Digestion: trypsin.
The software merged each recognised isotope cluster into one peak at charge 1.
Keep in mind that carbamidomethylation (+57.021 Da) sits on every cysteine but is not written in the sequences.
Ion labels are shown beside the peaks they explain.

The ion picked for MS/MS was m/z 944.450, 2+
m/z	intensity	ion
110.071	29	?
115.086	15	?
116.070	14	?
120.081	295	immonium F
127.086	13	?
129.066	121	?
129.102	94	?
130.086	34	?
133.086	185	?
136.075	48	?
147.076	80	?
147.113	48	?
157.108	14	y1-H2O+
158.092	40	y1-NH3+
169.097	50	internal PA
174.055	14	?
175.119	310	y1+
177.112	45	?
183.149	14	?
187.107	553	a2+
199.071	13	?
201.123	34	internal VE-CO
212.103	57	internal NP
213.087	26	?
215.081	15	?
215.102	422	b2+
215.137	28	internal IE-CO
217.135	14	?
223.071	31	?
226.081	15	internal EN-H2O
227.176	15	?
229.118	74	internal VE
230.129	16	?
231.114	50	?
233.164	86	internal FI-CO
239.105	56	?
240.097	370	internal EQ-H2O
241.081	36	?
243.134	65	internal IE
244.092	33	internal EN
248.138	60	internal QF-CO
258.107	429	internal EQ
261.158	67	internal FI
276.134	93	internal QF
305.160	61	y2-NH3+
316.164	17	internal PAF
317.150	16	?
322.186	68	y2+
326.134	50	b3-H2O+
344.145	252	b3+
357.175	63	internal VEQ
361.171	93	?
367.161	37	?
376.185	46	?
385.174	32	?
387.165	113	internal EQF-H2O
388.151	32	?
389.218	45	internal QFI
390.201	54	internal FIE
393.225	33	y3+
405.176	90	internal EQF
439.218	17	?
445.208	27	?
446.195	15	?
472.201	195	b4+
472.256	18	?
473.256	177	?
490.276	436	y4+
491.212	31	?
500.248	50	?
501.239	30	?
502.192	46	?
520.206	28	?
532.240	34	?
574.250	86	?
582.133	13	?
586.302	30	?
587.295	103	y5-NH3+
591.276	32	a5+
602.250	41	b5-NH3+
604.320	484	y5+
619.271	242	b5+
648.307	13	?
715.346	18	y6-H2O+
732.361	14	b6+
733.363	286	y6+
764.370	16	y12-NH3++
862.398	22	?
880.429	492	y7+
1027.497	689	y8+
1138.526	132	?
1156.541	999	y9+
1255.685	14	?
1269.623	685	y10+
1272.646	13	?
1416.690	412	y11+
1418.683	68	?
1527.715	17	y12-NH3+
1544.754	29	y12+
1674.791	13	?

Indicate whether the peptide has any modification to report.
Nope.

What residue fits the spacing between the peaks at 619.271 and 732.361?
A difference of 113.090 is observed; it matches leucine or isoleucine (L/I), residue mass 113.084.

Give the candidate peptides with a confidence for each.
1) DVEQFIEFFENPAFR (high)

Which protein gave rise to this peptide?
Elongator complex protein 3 (SFRICE_002832, A0A2H1VER6, Spodoptera frugiperda), residues 298 to 312 (not unique: other genes encoding it, 2).

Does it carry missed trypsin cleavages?
Zero.

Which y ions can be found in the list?
y1, y2, y3, y4, y5, y6, y7, y8, y9, y10, y11 and y12.

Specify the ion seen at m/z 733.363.
At m/z 733.363 the ion is y6+, which denotes the last 6 residues (ENPAFR), charge 1+.